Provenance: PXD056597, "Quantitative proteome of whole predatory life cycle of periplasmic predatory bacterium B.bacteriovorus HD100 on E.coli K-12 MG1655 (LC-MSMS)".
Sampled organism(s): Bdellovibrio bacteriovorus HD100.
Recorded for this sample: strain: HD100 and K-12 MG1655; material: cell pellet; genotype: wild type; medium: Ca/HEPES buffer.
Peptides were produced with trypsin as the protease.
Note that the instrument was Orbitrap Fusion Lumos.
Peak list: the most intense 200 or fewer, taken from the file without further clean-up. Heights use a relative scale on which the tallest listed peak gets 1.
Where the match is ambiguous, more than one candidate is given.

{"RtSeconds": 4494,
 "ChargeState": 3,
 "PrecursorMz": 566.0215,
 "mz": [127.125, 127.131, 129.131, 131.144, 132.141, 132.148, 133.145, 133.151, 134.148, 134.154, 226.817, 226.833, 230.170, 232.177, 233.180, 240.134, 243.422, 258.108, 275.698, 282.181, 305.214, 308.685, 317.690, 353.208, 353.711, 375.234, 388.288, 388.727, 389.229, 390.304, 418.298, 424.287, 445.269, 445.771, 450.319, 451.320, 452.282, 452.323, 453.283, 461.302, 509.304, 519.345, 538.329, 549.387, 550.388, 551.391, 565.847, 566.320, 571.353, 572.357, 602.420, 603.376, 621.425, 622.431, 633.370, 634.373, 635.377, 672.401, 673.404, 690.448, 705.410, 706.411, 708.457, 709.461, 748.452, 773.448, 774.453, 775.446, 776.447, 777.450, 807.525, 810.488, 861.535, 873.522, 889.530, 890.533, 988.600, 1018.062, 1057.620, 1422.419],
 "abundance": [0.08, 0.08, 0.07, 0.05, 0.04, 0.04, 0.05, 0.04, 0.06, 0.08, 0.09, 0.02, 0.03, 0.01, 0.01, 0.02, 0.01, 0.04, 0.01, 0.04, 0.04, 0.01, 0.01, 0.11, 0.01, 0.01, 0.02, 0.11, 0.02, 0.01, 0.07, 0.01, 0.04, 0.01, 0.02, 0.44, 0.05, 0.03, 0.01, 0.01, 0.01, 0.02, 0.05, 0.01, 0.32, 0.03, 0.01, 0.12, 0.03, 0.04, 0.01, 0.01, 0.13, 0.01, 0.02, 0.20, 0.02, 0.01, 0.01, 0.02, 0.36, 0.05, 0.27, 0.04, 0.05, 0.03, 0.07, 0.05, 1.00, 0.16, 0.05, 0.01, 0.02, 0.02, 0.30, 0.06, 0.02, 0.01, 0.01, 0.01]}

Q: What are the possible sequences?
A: [+304.2071]-ITDAALVSAVK[+304.2071]
Estimated probability: 99%

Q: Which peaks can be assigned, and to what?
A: 451.320 y1, 550.388 y2, 275.698 y2(2+), 621.425 y3, 708.457 y4, 807.525 y5, 418.298 b1, 519.345 b2, 634.373 b3, 705.410 b4, 776.447 b5, 889.530 b6, 988.600 b7, 690.448 y4-18, 1057.620 b8-18, 390.304 a1, 748.452 a5, 861.535 a6, 258.108 int. DAA, 305.214 tag ion, 127.125 reporter ion, 127.131 reporter ion, 129.131 reporter ion, 131.144 reporter ion, 132.141 reporter ion, 132.148 reporter ion, 133.145 reporter ion, 133.151 reporter ion, 134.148 reporter ion, 134.154 reporter ion, 452.323 y1 13C, 551.391 y2 13C, 622.431 y3 13C, 635.377 b3 13C, 706.411 b4 13C, 709.461 y4 13C, 777.450 b5 13C, 890.533 b6 13C

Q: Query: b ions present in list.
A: b1, b2, b3, b4, b5, b6 and b7.